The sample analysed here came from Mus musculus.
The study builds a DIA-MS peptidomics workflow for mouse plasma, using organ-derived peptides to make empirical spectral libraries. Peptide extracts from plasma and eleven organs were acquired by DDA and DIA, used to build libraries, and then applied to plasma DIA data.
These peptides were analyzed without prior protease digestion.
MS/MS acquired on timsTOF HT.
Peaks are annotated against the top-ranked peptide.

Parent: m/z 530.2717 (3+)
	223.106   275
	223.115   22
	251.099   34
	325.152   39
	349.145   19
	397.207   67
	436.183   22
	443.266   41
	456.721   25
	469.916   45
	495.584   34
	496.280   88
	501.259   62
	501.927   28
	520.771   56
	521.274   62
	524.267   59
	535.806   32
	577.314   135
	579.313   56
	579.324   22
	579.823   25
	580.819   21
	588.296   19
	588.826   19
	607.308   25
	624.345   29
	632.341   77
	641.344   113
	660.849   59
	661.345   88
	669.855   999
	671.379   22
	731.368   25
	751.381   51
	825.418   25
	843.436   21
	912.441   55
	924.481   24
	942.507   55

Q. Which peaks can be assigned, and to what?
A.
- a2, 223.106
- b2, 251.099
- y3, 397.207
- b4, 436.183
- y9++, 456.721
- y4, 496.280
- y14+++, 501.259
- y10++, 520.771
- y10++ iso1, 521.274
- precursor-H2O+++, 524.267
- y11++, 577.314
- b12-NH3++, 588.296
- y5-NH3, 607.308
- y5, 624.345
- y12-H2O++, 632.341
- y12++, 641.344
- b13++, 660.849
- y13-NH3++, 661.345
- y13++, 669.855
- y14++, 751.381
- y8, 825.418
- y9, 912.441

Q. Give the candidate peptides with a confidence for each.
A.
- SYGQLKSGGSQVKSY, 99%